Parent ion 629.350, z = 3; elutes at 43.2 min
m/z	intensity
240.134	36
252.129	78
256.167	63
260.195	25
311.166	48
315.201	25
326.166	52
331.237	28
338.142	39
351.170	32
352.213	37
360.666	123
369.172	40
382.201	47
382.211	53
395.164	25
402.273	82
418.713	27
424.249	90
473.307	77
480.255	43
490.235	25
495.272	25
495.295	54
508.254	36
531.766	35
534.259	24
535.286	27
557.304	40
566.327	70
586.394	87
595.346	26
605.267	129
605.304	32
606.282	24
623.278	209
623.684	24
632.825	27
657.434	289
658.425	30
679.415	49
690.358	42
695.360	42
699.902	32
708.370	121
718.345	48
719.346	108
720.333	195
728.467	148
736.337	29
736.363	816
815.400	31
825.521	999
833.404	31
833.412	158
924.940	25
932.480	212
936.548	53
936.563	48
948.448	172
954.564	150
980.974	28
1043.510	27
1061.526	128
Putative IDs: {"EAHGLDLPVEPAALAAAIK": "99%"}
Modifications: none | Formula: C85H140N22O26 | Matched intensity: 70% | Taxon: Caulobacter vibrioides | Stretches of unproven order: E1-H3, I18-K19
Fragment assignments: 240.13 internal PAA | 256.17 internal AAL | 260.20 y2 | 331.24 y3 | 338.14 b3 | 395.16 b4 | 402.27 y4 | 473.31 y5 | 480.26 a5 | 490.24 b5-H2O | 495.30 internal PAALAA | 508.25 b5 | 586.39 y6 | 605.27 b6-H2O | 623.28 b6 | 623.68 precursor-NH3+++ | 657.43 y7 | 708.37 a7 | 718.35 b7-H2O | 728.47 y8 | 736.36 b7 | 815.40 b8-H2O | 825.52 y9 | 833.41 b8 | 932.48 b9 | 936.55 y10-H2O | 954.56 y10 | 1043.51 b10-H2O | 1061.53 b10

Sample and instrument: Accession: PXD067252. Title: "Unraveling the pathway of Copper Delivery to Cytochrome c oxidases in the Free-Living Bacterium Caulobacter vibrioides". Species of origin: Caulobacter vibrioides NA1000. The digest was prepared with trypsin. Source instrument: timsTOF Pro.